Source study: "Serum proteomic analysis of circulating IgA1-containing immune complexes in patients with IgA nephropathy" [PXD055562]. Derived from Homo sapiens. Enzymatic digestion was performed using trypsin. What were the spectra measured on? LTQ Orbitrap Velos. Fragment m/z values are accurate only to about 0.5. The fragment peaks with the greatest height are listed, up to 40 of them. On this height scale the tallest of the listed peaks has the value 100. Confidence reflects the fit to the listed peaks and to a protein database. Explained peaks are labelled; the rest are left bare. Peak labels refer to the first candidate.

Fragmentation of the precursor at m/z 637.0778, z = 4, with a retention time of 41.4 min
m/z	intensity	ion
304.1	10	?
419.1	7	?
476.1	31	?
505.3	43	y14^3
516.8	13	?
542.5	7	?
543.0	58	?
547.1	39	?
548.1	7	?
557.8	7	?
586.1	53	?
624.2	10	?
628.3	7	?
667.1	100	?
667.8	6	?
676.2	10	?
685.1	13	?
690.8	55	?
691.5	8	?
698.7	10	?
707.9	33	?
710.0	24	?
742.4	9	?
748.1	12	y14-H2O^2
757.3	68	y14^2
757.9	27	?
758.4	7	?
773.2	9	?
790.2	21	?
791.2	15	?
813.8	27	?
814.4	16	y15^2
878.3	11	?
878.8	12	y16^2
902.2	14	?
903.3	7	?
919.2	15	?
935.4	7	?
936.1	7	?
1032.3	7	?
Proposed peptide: GVKIEFDEDDGPITVADAWRALK [0.85]; something unlisted [0.15]
Theoretical neutral mass: 2544.2860 Da | Precursor error: -1.5 ppm | Intensity explained: 18% | Backbone bonds with an ion: 3 of 22 | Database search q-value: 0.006 | Protein's organism: Homo sapiens | Measured neutral mass: 2544.282 Da